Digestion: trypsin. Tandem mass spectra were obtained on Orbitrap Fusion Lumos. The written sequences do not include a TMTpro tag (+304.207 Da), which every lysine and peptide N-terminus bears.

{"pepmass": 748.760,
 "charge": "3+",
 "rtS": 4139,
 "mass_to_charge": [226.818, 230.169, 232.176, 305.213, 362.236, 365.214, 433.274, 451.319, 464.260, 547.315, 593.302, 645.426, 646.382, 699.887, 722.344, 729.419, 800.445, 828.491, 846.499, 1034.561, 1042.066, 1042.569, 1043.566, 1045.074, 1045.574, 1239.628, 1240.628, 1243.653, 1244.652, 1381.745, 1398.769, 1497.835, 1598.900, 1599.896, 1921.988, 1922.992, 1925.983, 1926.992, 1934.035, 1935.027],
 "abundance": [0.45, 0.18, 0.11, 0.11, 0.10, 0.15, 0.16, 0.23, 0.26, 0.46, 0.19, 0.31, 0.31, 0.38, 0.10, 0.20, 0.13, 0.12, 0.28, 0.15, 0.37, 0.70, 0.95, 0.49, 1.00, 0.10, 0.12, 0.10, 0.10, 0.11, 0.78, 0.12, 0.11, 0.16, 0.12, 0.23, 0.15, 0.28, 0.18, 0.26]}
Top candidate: GANVTVPFKEEAFAR
Confidence: high
Modified residues: only the fixed ones
Molecular formula: C90[13C]14H164N22[15N]4O28
Explained intensity: 34%
Precursor neutral mass: 2243.258 Da
Peak labels:
| m/z | ion |
|---|---|
| 464.26 | y4 |
| 593.30 | y5 |
| 722.34 | y6 |
| 1398.77 | y9 |
| 699.89 | y9²⁺ |
| 1497.84 | y10 |
| 362.24 | b1 |
| 433.27 | b2 |
| 547.32 | b3 |
| 646.38 | b4 |
| 846.50 | b6 |
| 1381.75 | y9-NH3 |
| 729.42 | b5-H2O |
| 828.49 | b6-H2O |
| 305.21 | cleaved tag |